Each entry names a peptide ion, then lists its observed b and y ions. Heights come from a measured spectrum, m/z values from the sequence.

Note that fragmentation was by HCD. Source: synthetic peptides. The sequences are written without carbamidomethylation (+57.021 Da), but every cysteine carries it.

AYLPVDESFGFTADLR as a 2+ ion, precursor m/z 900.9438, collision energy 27
	235.108=380 <b2>
	288.203=222 <y2>
	348.192=83 <b3>
	575.315=122 <y5>
	727.352=1000 <y13 2+>
	779.405=192 <y7>
	783.894=234 <y14 2+>
	926.473=120 <y8>
	1013.505=121 <y9>
	1142.548=120 <y10>
	1257.575=198 <y11>
	1356.643=82 <y12>
	1453.696=750 <y13>

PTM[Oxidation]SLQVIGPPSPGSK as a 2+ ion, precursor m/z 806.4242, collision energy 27
	147.113=150 <y1>
	199.108=114 <b2>
	346.143=144 <b3>
	388.219=539 <y4>
	433.175=137 <b4>
	546.259=160 <b5>
	572.304=77 <y6>
	669.357=631 <y7>
	674.318=307 <b6>
	726.378=1000 <y8>
	773.386=361 <b7>
	839.462=551 <y9>
	886.470=294 <b8>
	938.531=281 <y10>
	943.492=224 <b9>
	1066.589=273 <y11>
	1179.673=86 <y12>
	1266.705=146 <y13>

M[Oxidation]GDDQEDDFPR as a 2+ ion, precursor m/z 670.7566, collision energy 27
	175.119=177 <y1>
	205.064=382 <b2>
	272.172=1000 <y2>
	320.091=331 <b3>
	419.240=754 <y3>
	435.118=366 <b4>
	453.701=19 <y7 2+>
	511.215=15 <y8 2+>
	534.267=425 <y4>
	563.177=164 <b5>
	568.728=17 <y9 2+>
	649.294=766 <y5>
	692.219=103 <b6>
	778.337=958 <y6>
	807.246=76 <b7>
	906.395=496 <y7>
	922.273=151 <b8>
	1021.422=684 <y8>
	1069.342=93 <b9>
	1136.449=390 <y9>
	1166.394=11 <b10>
	1193.471=384 <y10>

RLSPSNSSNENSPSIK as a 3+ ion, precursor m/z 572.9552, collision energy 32
	147.113=284 <y1>
	222.644=19 <y4 2+>
	227.642=11 <b4 2+>
	260.197=111 <y2>
	266.160=10 <y5 2+>
	270.192=144 <b2>
	271.158=27 <b5 2+>
	328.180=33 <b6 2+>
	347.229=104 <y3>
	357.224=773 <b3>
	371.696=243 <b7 2+>
	444.282=698 <y4>
	444.725=23 <y8 2+>
	454.277=11 <b4>
	472.233=10 <b9 2+>
	488.241=13 <y9 2+>
	531.314=417 <y5>
	531.757=9 <y10 2+>
	536.755=162 <b10 2+>
	541.309=594 <b5>
	645.357=665 <y6>
	655.352=1000 <b6>
	680.821=13 <y13 2+>
	742.384=334 <b7>
	774.399=417 <y7>
	829.416=231 <b8>
	888.442=635 <y8>
	943.459=124 <b9>
	975.474=260 <y9>
	1062.506=76 <y10>
	1072.502=43 <b10>
	1176.549=17 <y11>
	1186.545=10 <b11>
	1273.577=16 <b12>

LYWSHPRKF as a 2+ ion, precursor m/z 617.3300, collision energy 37
	166.086=158 <y1>
	277.155=155 <b2>
	342.701=199 <y5 2+>
	386.217=247 <y6 2+>
	479.256=110 <y7 2+>
	547.335=955 <y4>
	684.394=314 <y5>
	771.426=1000 <y6>
	957.505=867 <y7>
	1120.569=167 <y8>

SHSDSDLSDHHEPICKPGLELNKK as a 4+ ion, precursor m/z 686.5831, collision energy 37
	147.113=143 <y1>
	225.098=1000 <b2>
	275.208=67 <y2>
	312.130=105 <b3>
	389.251=88 <y3>
	427.157=55 <b4>
	449.771=178 <y8 2+>
	449.845=9 <b12 3+>
	482.196=31 <b13 3+>
	502.335=81 <y4>
	513.819=13 <y9 2+>
	514.189=22 <b5>
	541.213=10 <b10 2+>
	593.834=21 <y10 2+>
	609.742=55 <b11 2+>
	629.216=83 <b6>
	631.377=50 <y5>
	667.290=17 <b18 3+>
	674.263=139 <b12 2+>
	698.903=48 <y12 2+>
	722.790=53 <b13 2+>
	742.300=47 <b7>
	744.461=41 <y6>
	773.058=14 <y20 3+>
	779.332=18 <b14 2+>
	801.483=125 <y7>
	829.332=52 <b8>
	831.953=11 <y14 2+>
	859.347=27 <b15 2+>
	898.536=485 <y8>
	944.359=83 <b9>
	1026.631=37 <y9>
	1081.418=56 <b10>
	1186.661=37 <y10>
	1218.477=21 <b11>
	1347.520=27 <b12>
	1396.798=24 <y12>

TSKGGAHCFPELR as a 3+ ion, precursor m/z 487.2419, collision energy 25
	175.119=94 <y1>
	189.087=197 <b2>
	257.653=93 <y4 2+>
	288.203=565 <y2>
	320.164=308 <b7 2+>
	331.187=22 <y5 2+>
	374.203=178 <b4>
	400.179=520 <b8 2+>
	411.202=144 <y6 2+>
	473.714=254 <b9 2+>
	479.732=110 <y7 2+>
	502.262=42 <b6>
	514.298=976 <y4>
	522.240=39 <b10 2+>
	543.761=84 <y9 2+>
	572.272=1000 <y10 2+>
	586.761=325 <b11 2+>
	636.319=797 <y11 2+>
	639.321=268 <b7>
	661.367=497 <y5>
	679.835=301 <y12 2+>
	821.397=478 <y6>
	946.420=35 <b9>

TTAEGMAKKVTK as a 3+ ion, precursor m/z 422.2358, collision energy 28
	147.113=311 <y1>
	203.103=185 <b2>
	248.160=107 <y2>
	337.732=31 <y6 2+>
	347.229=35 <y3>
	431.763=252 <y8 2+>
	475.324=48 <y4>
	496.284=322 <y9 2+>
	531.802=1000 <y10 2+>
	582.326=476 <y11 2+>
	603.419=58 <y5>
	674.456=122 <y6>
	862.518=160 <y8>
	991.560=43 <y9>

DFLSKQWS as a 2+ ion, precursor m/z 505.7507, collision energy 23
	106.050=20 <y1>
	263.103=1000 <b2>
	292.129=108 <y2>
	360.190=6 <b6 2+>
	374.703=187 <y6 2+>
	376.187=181 <b3>
	420.188=74 <y3>
	448.237=22 <y7 2+>
	453.229=54 <b7 2+>
	463.219=57 <b4>
	548.283=138 <y4>
	591.314=54 <b5>
	635.315=915 <y5>
	719.372=255 <b6>
	748.399=911 <y6>
	895.467=3 <y7>
	905.452=125 <b7>

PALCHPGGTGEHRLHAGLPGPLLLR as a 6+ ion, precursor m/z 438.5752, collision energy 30
	169.097=113 <b2>
	175.119=277 <y1>
	201.147=29 <y3 2+>
	282.181=47 <b3>
	288.203=402 <y2>
	290.139=25 <b5 2+>
	306.216=122 <y5 2+>
	383.253=13 <y7 2+>
	401.287=1000 <y3>
	442.212=47 <b4>
	457.551=14 <b13 3+>
	514.371=511 <y4>
	539.243=27 <b11 2+>
	540.932=158 <b15 3+>
	564.611=110 <b16 3+>
	579.271=164 <b5>
	583.618=865 <b17 3+>
	611.424=54 <y5>
	621.313=434 <b18 3+>
	668.445=35 <y6>
	672.671=76 <b20 3+>
	685.823=16 <b13 2+>
	742.365=15 <b14 2+>
	810.894=34 <b15 2+>
	874.924=114 <b17 2+>
	931.466=33 <b18 2+>

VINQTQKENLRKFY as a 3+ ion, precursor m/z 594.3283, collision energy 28
	182.081=57 <y1>
	213.160=233 <b2>
	307.176=1 <y4 2+>
	327.203=37 <b3>
	329.150=22 <y2>
	363.719=3 <y5 2+>
	406.735=1 <b7 2+>
	420.740=21 <y6 2+>
	455.261=9 <b4>
	457.245=17 <y3>
	471.256=3 <b8 2+>
	485.261=9 <y7 2+>
	549.309=29 <y8 2+>
	556.309=12 <b5>
	613.338=51 <y9 2+>
	613.346=51 <y4>
	662.870=4 <b11 2+>
	663.862=161 <y10 2+>
	684.367=4 <b6>
	726.430=10 <y5>
	726.918=22 <b12 2+>
	727.891=95 <y11 2+>
	784.913=1000 <y12 2+>
	800.452=19 <b13 2+>
	840.473=20 <y6>
	841.455=172 <y13 2+>
	941.505=4 <b8>
	969.515=22 <y7>
	1055.548=1 <b9>
	1097.610=15 <y8>
	1225.669=10 <y9>
	1326.716=10 <y10>

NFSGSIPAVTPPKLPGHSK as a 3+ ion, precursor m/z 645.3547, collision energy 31
	147.113=97 <y1>
	262.119=273 <b2>
	349.151=77 <b3>
	371.204=15 <y3>
	432.259=16 <y8 2+>
	480.785=198 <y9 2+>
	525.278=191 <y5>
	531.309=53 <y10 2+>
	616.362=47 <y12 2+>
	638.362=39 <y6>
	664.888=1000 <y13 2+>
	721.430=49 <y14 2+>
	764.946=26 <y15 2+>
	766.457=21 <y7>
	793.457=162 <y16 2+>
	836.973=222 <y17 2+>
	863.510=69 <y8>
	960.562=522 <y9>
	1061.610=235 <y10>
	1160.679=49 <y11>
	1231.716=55 <y12>
	1328.769=215 <y13>